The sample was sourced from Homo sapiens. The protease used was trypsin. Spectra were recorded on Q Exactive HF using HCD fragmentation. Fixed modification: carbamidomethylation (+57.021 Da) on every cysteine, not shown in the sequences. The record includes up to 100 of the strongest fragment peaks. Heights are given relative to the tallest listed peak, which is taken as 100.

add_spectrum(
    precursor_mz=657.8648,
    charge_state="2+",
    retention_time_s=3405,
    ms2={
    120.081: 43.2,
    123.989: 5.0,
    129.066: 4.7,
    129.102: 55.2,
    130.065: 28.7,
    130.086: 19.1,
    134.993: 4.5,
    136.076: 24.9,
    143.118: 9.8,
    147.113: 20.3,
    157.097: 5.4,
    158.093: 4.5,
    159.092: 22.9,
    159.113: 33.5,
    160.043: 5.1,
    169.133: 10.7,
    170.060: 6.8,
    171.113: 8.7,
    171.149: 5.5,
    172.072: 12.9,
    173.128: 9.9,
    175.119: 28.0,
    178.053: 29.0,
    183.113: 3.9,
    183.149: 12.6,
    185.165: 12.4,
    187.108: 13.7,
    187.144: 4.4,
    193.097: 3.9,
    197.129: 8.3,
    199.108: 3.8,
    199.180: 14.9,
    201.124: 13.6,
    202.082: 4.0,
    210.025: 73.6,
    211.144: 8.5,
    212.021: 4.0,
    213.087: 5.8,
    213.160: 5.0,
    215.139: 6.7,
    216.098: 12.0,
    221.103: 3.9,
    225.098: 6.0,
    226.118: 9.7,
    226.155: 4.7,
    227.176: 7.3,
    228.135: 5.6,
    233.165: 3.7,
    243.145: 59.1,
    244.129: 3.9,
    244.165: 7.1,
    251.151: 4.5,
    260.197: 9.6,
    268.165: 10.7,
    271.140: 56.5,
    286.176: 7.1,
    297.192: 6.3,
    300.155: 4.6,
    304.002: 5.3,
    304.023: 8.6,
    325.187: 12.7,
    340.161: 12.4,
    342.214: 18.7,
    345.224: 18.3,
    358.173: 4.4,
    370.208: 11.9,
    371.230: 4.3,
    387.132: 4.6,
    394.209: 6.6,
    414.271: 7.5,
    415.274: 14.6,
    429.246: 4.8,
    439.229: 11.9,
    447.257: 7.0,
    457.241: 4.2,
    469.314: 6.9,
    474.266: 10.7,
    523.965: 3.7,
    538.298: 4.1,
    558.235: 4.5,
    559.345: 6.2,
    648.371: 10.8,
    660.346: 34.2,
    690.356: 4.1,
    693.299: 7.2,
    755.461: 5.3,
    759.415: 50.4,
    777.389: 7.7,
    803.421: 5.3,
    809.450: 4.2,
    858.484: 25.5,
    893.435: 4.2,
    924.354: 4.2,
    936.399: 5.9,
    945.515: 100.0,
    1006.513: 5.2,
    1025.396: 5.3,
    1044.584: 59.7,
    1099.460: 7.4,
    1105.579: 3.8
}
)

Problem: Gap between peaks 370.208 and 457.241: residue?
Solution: The gap amounts to 87.033; the matching residue is serine (S) at residue mass 87.032.

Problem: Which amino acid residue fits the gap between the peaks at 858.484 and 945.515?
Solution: The distance between the peaks is 87.031, which fits the residue mass of serine (S), 87.032.

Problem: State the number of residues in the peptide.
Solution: Its length is 13 residues.

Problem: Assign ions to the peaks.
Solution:
ion	m/z
y1	175.119
y3	345.224
y4	474.266
y5	660.346
y6	759.415
y7	858.484
y8	945.515
y9	1044.584
b3	172.072
b4	271.140
b5	370.208
b6	457.241
y1-NH3	158.093
b6-H2O	439.229
b7-H2O	538.298
a4	243.145
a5	342.214
a6	429.246
VVS-H2O internal	268.165
VVS internal	286.176
EGL internal	300.155
imm W	159.092

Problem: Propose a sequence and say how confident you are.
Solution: GGGVVSVVWEGLR, probability 99%

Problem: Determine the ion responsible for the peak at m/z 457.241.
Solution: The annotation at m/z 457.241 is b6, which stands for the first 6 residues (GGGVVS), charge 1+.